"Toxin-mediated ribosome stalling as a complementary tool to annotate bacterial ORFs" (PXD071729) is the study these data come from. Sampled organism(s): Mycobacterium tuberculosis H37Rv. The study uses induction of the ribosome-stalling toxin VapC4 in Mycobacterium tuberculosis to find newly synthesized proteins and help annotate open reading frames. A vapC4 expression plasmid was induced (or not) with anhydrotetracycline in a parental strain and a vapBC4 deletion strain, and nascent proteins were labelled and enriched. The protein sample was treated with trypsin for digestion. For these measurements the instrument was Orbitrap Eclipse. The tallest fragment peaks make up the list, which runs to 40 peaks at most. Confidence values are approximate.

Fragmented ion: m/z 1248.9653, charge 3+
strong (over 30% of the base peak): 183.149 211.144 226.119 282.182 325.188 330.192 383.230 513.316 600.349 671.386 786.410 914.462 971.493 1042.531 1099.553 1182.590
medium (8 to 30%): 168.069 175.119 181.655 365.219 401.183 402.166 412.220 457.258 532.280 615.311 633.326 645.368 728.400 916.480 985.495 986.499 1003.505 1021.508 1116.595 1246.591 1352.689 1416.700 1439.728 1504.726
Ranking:
1. LPSFSLTSTSITDGQPLATPQVSGIM[Oxidation]GAGGADASPQLR - probable
Elemental formula: C160H262N44O57S
Calculated monoisotopic mass: 3743.8676 Da
Precursor error: +1.7 ppm
Explained intensity: 83%
Bond coverage: 15 of 37
From protein: UPF0098 protein Rv2140c (Rv2140c, P9WFN1)
Location: 14-51
Organism: Mycobacterium tuberculosis
Precursor neutral mass: 3743.874 Da
Order not shown by the fragments: L1-P2, S3-S5, T7-S10, I11-S23, G24-I25, G30-A31, P35-L37
Peaks accounted for: 513.316 (y4), 671.386 (y6), 971.493 (y10), 1099.553 (y12), 226.119 (QP internal), 914.462 (y9), 183.149 (a2), 282.182 (PLA internal), 211.144 (b2), 1182.590 (y13-CH4SO), 600.349 (y5), 325.188 (PQV internal), 383.230 (PLAT internal), 786.410 (y7), 1042.531 (y11), 1246.591 (y13), 1352.689 (y15-CH4SO), 1439.728 (y16-CH4SO), 1003.505 (b10-H2O), 1416.700 (y15), 1116.595 (b11-H2O), 633.326 (PSFSLT internal), 175.119 (y1), 916.480 (b9-H2O), 532.280 (b5), 645.368 (b6), 1021.508 (b10), 728.400 (b7-H2O), 412.220 (PQVS internal), 402.166 (TDGQ internal)